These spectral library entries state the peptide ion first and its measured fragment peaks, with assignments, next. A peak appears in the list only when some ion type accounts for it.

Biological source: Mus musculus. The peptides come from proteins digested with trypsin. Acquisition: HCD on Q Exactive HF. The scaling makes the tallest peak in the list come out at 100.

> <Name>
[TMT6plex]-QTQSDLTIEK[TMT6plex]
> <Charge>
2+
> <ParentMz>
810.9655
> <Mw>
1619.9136
    230.170: 100 = intact tag
    789.395: 31 = b5
    376.276: 31 = y1
    358.228: 29 = b1
    330.233: 20 = a1
    505.318: 17 = y2
    902.480: 12 = b6
    832.535: 12 = y5
    459.276: 12 = b2
    618.402: 10 = y3
    719.450: 9 = y4
    1003.526: 8 = b7
    985.514: 7 = b7-H2O
    587.336: 7 = b3
    1034.592: 4 = y7
    559.340: 3 = a3
    441.266: 3 = b2-H2O
    230.114: 3 = internal TQ
    947.559: 3 = y6
    1245.651: 3 = b9
    674.366: 3 = b4
    1264.703: 2 = y9 M+1
    1116.606: 2 = b8
    1263.698: 2 = y9
    885.455: 2 = b6-NH3
    487.308: 2 = y2-H2O
P(correct): 99%

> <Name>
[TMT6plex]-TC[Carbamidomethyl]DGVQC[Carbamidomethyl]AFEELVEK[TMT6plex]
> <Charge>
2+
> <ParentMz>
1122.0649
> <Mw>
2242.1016
    230.170: 100 = intact tag
    606.276: 60 = b3
    376.275: 45 = y1
    505.318: 32 = y2
    663.297: 29 = b4
    734.371: 24 = a5
    762.366: 22 = b5
    890.425: 18 = b6
    604.387: 17 = y3
    331.217: 16 = b1
    717.471: 12 = y4
    303.223: 10 = a1
    491.249: 9 = b2
    1050.456: 9 = b7
    120.081: 9 = imm(F)
    1398.604: 8 = b10 M+1
    277.118: 7 = internal FE
    846.514: 7 = y5
    1022.461: 6 = a7
    463.253: 6 = a2
    975.556: 5 = y6
    1397.604: 5 = b10
    259.093: 5 = internal EE
    406.161: 5 = internal FEE
    1268.560: 5 = b9
    333.086: 5 = internal C[Carbamidomethyl]DG
    379.143: 4 = internal C[Carbamidomethyl]AF
    487.308: 4 = y2-H2O
    1526.646: 4 = b11
    862.428: 3 = a6
    232.075: 3 = internal C[Carbamidomethyl]A
    289.097: 3 = internal QC[Carbamidomethyl]
    133.043: 3 = imm(C(cam))
    828.501: 3 = y5-H2O
    360.134: 2 = internal QC[Carbamidomethyl]A
P(correct): 99%

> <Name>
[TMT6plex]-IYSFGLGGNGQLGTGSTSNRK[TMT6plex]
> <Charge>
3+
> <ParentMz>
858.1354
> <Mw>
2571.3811
    230.170: 100 = intact tag
    343.254: 31 = b1
    376.275: 28 = y1
    315.259: 26 = a1
    797.439: 26 = b5
    506.318: 20 = b2
    593.349: 18 = b3
    136.076: 8 = imm(Y)
    120.081: 6 = imm(F)
    1249.707: 6 = y10
    286.115: 6 = internal GGNG
    1136.623: 5 = y9
    910.523: 5 = b6
    1024.566: 5 = b8
    967.550: 4 = b7
    229.093: 4 = internal GGN
    292.129: 4 = internal SFG
P(correct): 99%